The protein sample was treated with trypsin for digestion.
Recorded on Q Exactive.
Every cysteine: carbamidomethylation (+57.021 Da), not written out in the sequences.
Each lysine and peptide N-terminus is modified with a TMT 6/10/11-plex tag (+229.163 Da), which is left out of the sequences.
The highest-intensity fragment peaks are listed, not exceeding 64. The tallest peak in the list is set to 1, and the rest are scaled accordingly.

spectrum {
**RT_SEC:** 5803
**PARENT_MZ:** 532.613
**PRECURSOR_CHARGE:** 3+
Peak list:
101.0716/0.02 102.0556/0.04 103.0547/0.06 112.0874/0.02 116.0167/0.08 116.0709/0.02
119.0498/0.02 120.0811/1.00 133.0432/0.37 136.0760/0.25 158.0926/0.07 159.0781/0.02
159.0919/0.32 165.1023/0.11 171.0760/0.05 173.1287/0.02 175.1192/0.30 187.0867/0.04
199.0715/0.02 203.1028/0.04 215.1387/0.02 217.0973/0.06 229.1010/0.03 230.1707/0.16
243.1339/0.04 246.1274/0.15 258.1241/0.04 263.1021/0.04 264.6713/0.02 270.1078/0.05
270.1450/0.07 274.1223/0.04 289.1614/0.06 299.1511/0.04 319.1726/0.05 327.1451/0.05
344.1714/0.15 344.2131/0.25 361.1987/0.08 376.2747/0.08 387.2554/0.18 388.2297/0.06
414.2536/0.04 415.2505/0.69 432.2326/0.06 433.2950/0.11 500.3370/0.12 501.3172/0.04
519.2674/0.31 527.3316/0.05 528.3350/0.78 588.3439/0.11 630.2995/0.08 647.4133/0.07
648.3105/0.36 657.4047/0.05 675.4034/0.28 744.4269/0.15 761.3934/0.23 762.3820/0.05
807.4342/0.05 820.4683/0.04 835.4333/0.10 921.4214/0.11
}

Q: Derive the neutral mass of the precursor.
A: 1594.817 Da, which is the difference m/z − 1.00728 multiplied by 3.

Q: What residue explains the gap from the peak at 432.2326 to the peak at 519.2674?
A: Observed difference: 87.0348. Matching residue: serine (S). Residue mass: 87.0320.

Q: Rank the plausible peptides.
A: NALFCLESAWR
Reliability: 99%

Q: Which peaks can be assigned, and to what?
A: immonium F at 120.0811, b3 at 528.3350, b2 at 415.2505, immonium C(cam) at 133.0432, y5 at 648.3105, immonium W at 159.0919, y4 at 519.2674, y1 at 175.1192, b4 at 675.4034, b1 at 344.2131, y6 at 761.3934, a2 at 387.2554, whole tag at 230.1707, int(CL-CO) at 246.1274, y2-NH3 at 344.1714, a3 at 500.3370, y7 at 921.4214, b5 at 835.4333, y5-H2O at 630.2995, y2 at 361.1987, y1-NH3 at 158.0926, y3 at 432.2326, a5 at 807.4342, int(AW) at 258.1241, int(LE) at 243.1339, int(CL) at 274.1223, immonium E at 102.0556, int(LE-CO) at 215.1387, immonium R-NH3 at 112.0874, int(SA) at 159.0781

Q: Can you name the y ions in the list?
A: y1, y2, y3, y4, y5, y6 and y7.

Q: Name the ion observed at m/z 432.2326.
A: The m/z 432.2326 peak is y3, meaning the last 3 residues (AWR), charge 1+.